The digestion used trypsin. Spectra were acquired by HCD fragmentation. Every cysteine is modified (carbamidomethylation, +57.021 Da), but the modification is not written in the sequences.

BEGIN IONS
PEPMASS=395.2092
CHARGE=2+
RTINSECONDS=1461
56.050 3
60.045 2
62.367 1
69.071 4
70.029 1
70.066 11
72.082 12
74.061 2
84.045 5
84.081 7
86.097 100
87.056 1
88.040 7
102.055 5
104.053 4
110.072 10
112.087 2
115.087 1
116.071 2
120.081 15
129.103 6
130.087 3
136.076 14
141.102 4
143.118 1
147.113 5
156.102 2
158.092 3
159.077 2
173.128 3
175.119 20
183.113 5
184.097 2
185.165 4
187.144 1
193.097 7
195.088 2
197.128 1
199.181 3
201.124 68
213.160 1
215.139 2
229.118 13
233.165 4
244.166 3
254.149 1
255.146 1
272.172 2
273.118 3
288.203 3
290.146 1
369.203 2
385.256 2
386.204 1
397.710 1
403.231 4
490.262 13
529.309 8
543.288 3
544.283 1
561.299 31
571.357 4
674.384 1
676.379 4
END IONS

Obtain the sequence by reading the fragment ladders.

Precursor (2+) at m/z 395.2092: neutral mass 788.404 Da.

The y-ion series, read from the C-terminus, with a start of 19.018 (water plus a proton):
y1 175.119: +156.101 = R
y2 290.146: +115.027 = D
y3 403.231: +113.085 = L/I
y4 490.262: +87.031 = S
y5 561.299: +71.037 = A
y6 674.384: +113.085 = L/I
From the last y ion up to MH+: 115.03 = D

The matching peptide is DLASLDR; 788.403 Da is its calculated mass. Note that the steps do not separate L from I.

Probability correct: 0.99
Marked peaks: 175.119 = y1; 290.146 = y2; 403.231 = y3; 490.262 = y4; 561.299 = y5; 674.384 = y6; 229.118 = b2; 158.092 = y1-17; 273.118 = y2-17; 543.288 = y5-18; 88.040 = a1; 201.124 = a2; 386.204 = prec-18(2+); 159.077 = int AS; 60.045 = imm S; 86.097 = imm L/I; 112.087 = imm R-17